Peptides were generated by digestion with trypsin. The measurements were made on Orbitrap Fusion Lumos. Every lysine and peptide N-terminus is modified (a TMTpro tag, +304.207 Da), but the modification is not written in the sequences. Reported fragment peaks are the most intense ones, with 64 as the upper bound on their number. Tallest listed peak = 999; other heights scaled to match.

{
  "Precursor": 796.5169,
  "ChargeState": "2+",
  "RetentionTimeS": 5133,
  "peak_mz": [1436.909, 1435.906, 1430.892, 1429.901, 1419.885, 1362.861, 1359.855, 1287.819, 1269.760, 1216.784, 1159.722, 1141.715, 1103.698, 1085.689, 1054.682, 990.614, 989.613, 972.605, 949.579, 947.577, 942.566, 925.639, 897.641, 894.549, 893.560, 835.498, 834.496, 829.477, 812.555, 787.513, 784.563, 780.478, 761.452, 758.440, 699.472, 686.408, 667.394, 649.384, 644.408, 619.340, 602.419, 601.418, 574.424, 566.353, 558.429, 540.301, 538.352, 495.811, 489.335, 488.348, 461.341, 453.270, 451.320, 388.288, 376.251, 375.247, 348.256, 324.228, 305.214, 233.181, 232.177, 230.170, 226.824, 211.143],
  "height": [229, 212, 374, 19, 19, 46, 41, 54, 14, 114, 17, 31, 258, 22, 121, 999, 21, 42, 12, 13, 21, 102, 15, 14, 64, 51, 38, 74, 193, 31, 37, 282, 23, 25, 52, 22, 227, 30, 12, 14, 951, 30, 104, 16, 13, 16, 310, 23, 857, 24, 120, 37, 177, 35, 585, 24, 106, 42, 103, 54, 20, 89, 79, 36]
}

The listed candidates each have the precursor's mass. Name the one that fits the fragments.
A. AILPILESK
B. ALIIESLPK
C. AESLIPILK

(A)
Ion types: b and y; matched: 17 for A, 9 for B and 4 for C.

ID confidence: confident, 99%
Assignments:
211.14	internal-LP
305.21	tag ion
324.23	internal-ILP
348.26	a1
376.25	b1
451.32	y1
453.27	internal-PILE
461.34	a2
489.34	b2
495.81	y6^2+
538.35	y2
540.30	internal-PILES
574.42	a3
602.42	b3
649.38	y3-H2O
667.39	y3
699.47	b4
780.48	y4
784.56	a5
787.51	precursor-H2O^2+
812.56	b5
893.56	y5
897.64	a6
925.64	b6
972.61	y6-H2O
990.61	y6
1054.68	b7
1085.69	y7-H2O
1103.70	y7
1141.72	b8
1216.78	y8